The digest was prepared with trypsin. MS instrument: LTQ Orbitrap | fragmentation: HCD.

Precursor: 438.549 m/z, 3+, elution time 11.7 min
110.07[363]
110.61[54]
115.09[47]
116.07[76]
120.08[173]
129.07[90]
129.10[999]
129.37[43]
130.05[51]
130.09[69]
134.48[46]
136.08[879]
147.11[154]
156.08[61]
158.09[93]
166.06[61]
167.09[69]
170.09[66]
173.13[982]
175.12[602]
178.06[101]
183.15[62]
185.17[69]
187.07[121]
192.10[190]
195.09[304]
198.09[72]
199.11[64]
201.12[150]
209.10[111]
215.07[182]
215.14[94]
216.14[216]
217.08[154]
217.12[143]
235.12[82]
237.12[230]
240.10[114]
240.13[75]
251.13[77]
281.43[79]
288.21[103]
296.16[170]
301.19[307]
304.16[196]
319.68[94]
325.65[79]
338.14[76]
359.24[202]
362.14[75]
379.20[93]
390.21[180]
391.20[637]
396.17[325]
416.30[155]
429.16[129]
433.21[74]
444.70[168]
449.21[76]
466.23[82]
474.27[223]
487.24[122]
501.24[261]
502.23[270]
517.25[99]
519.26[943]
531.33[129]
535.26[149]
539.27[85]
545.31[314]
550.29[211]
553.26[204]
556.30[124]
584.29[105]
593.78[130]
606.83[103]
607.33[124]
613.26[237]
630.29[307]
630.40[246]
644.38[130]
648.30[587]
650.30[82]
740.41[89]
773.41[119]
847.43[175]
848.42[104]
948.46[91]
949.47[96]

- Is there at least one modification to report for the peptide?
  No modifications to list.

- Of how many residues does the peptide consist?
  11 residues long.

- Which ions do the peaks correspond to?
  175.12 y1; 304.16 y2; 391.20 y3; 519.26 y4; 648.30 y5; 848.42 y7; 216.14 b2; 379.20 b3; 466.23 b4; 553.26 b5; 158.09 y1-NH3; 501.24 y4-H2O; 502.23 y4-NH3; 251.13 y4-H2O(2+); 630.29 y5-H2O; 199.11 b2-NH3; 449.21 b4-NH3; 535.26 b5-H2O; 338.14 internal-YSS; 136.08 imm. Y

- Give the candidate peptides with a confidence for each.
  SKYSSLEQSER, 0.99

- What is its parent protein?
  Snurportin-1 (SNUPN, O95149), residues 33 to 43.

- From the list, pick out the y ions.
  y1, y2, y3, y4, y5 and y7.

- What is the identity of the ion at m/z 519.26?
  m/z 519.26 = y4; the last 4 residues (QSER), charge 1+.